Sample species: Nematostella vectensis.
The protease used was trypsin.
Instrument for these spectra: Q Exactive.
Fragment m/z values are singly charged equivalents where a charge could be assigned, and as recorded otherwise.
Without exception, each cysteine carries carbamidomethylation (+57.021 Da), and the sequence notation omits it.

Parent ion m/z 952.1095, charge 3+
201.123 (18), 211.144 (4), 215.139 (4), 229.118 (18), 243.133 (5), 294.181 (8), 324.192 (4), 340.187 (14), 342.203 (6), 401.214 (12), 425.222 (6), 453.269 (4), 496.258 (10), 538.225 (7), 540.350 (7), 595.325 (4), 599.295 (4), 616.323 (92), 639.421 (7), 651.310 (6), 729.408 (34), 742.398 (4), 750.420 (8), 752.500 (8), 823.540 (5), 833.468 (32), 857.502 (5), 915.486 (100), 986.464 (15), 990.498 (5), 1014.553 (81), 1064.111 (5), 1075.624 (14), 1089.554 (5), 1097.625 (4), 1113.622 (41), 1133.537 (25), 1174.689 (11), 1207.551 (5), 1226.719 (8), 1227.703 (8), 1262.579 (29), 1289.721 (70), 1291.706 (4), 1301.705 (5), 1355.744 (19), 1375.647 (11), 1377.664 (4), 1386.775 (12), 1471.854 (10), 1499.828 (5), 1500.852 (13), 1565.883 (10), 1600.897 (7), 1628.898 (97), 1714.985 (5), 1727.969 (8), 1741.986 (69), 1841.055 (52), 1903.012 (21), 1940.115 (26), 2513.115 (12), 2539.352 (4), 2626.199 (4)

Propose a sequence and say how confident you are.
EVISEYDKDQNGTIEFDEFVAMFK - firm, 99%

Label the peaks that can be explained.
201.123: a2; 229.118: b2; 294.181: y2; 324.192: b3-H2O; 342.203: b3; 425.222: y3; 496.258: y4; 595.325: y5; 742.398: y6; 986.464: y8; 1133.537: y9; 1207.551: b10; 1262.579: y10; 1375.647: y11; 2513.115: y21; 2626.199: y22

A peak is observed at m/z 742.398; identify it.
At m/z 742.398 the ion is y6, which denotes the last 6 residues (FVAMFK), charge 1+.